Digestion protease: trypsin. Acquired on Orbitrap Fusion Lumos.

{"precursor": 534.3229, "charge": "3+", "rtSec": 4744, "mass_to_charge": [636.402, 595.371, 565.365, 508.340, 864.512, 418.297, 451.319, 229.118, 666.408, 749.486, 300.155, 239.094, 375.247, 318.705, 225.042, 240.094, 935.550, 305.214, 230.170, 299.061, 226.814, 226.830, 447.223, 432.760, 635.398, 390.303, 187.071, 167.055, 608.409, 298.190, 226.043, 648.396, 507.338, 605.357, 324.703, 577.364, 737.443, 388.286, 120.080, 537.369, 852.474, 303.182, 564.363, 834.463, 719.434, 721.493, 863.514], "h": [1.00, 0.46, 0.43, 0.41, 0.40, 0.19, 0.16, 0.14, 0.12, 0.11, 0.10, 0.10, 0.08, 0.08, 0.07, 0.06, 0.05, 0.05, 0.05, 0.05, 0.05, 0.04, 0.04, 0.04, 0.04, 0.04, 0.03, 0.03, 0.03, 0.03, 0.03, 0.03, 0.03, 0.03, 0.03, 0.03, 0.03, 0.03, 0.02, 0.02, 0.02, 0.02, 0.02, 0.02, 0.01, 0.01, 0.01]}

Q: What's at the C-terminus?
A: Lysine, i.e. K.

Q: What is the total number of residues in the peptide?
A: 10 residues in total.

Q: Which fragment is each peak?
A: b3 (636.40); y3 (595.37); b2 (565.37); y2 (508.34); b5 (864.51); b1 (418.30); y1 (451.32); internal LD (229.12); y4 (666.41); b4 (749.49); internal ALD (300.16); b6 (935.55); intact tag (305.21); internal FALD (447.22); a1 (390.30); internal DA (187.07); a3 (608.41); y3(2+) (298.19); y4-H2O (648.40); y4-H2O(2+) (324.70); y3-H2O (577.36); y5 (737.44); imm F (120.08); a2 (537.37); y6 (852.47); y6-H2O (834.46); y5-H2O (719.43); a4 (721.49)

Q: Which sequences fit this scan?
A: [TMTpro]-LFALDAASGK[TMTpro]
Probability correct: 0.99
Alternatives: nothing close

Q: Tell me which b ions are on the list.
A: b1, b2, b3, b4, b5 and b6.